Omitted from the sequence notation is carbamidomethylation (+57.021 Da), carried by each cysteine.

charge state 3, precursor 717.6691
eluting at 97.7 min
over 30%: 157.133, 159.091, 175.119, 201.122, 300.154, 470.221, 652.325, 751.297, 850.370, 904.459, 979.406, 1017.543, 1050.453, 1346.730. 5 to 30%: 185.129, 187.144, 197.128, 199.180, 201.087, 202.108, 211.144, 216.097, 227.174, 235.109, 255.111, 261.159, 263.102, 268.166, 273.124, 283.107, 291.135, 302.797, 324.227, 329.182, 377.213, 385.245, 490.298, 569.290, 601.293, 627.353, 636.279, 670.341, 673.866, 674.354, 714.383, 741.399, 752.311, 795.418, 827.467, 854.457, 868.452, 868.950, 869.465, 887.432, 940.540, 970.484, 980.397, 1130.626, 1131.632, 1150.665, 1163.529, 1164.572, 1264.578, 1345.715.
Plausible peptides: none found

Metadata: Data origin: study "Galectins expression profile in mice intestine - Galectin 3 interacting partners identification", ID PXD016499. The sample material stems from Mus musculus. Conditions of this sample: strain: C57BL/6; material: jejunum enterocytes. Protease for the digest: trypsin. MS/MS fragmentation: HCD.